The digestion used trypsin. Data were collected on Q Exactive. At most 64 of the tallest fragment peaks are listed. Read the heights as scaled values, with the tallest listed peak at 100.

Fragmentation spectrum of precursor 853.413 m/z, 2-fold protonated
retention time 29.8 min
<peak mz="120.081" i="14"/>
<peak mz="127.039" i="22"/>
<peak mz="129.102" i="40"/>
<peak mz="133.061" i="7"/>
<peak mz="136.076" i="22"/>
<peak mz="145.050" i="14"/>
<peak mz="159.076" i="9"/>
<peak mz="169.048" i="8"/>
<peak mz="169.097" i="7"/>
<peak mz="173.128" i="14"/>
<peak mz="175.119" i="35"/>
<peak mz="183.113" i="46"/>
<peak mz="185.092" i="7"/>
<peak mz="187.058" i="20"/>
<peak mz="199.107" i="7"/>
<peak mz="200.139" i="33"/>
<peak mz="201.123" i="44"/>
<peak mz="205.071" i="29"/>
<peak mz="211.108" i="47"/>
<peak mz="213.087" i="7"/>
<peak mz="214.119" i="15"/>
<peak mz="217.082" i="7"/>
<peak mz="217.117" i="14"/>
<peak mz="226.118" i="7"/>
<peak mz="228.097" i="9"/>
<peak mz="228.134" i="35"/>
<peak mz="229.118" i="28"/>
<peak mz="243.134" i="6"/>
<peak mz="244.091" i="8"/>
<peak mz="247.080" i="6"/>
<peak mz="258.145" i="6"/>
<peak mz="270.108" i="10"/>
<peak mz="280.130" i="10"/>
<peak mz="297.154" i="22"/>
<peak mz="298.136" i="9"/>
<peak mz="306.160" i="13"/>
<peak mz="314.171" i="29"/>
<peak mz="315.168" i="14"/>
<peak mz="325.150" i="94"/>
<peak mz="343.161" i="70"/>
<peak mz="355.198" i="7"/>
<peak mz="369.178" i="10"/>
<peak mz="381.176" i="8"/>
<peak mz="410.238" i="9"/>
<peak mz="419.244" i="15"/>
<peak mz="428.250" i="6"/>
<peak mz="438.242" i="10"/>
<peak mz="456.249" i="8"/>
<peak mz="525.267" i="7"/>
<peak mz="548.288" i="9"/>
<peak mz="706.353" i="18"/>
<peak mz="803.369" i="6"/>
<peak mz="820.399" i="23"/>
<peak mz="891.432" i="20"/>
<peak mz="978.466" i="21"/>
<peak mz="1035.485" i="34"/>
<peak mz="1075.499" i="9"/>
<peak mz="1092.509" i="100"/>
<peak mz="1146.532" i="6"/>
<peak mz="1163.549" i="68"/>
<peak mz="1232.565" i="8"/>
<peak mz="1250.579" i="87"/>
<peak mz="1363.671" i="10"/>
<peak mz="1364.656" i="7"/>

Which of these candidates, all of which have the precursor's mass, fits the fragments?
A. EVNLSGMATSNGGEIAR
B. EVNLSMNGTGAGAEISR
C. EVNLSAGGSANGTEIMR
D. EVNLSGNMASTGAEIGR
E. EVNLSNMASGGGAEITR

(C)
Matched ions (b and y): 7 for A, 7 for B, 16 for C, 8 for D and 7 for E.

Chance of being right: 99%
Ions assigned:
* 159.076 = int. SA
* 175.119 = y1
* 200.139 = int. NL-CO
* 201.123 = a2
* 211.108 = b2-H2O
* 214.119 = int. VN
* 228.134 = int. NL
* 229.118 = b2
* 243.134 = int. EI
* 306.160 = y2
* 315.168 = a3
* 325.150 = b3-H2O
* 343.161 = b3
* 419.244 = y3
* 428.250 = a4
* 456.249 = b4
* 525.267 = b5-H2O
* 548.288 = y4
* 706.353 = y6
* 803.369 = y7-NH3
* 820.399 = y7
* 891.432 = y8
* 978.466 = y9
* 1035.485 = y10
* 1092.509 = y11
* 1163.549 = y12
* 1232.565 = y13-H2O
* 1250.579 = y13
* 1363.671 = y14